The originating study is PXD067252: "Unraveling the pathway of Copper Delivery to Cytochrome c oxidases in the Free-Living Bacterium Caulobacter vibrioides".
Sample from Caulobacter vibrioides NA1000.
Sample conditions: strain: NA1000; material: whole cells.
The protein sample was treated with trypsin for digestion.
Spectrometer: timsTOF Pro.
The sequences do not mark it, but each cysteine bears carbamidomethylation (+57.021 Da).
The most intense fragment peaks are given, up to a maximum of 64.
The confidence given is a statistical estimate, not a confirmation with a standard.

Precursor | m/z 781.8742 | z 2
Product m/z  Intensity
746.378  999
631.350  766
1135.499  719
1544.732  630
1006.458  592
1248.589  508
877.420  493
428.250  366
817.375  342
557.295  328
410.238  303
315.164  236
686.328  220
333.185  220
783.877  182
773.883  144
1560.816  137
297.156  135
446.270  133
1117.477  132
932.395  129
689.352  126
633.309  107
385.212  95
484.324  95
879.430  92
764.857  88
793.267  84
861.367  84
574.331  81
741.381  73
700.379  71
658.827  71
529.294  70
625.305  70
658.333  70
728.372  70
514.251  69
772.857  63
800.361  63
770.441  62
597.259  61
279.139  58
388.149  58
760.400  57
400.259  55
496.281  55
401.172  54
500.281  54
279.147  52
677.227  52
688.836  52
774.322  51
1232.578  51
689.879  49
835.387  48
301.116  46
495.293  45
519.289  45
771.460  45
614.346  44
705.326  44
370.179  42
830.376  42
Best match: ADKLEEMN(deam)GQISAR, 0.99
Modifications: deamidation on N8; Molecular formula: C63H107N19O25S; Monoisotopic mass: 1561.7406 Da; Precursor error: -4.3 ppm; Intensity explained: 67%; Bonds covered: 10 of 13; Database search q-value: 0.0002; Protein: Intermediate filament-like cell shape determinant creS (creS, A0A0H3CD98); Taxon: Caulobacter vibrioides; Measured neutral mass: 1561.734 Da; Order not fixed by the main ion series: A1-D2, S12-R14
Identified fragments: 333.185 [y3] | 446.270 [y4] | 574.331 [y5] | 631.350 [y6] | 746.378 [y7] | 877.420 [y8] | 1006.458 [y9] | 1135.499 [y10] | 1248.589 [y11] | 688.836 [y12++] | 315.164 [b3] | 428.250 [b4] | 557.295 [b5] | 686.328 [b6] | 817.375 [b7] | 932.395 [b8] | 1117.477 [b10] | 728.372 [y7-H2O] | 297.156 [b3-H2O] | 410.238 [b4-H2O] | 800.361 [b7-NH3] | 529.294 [a5] | 658.333 [a6]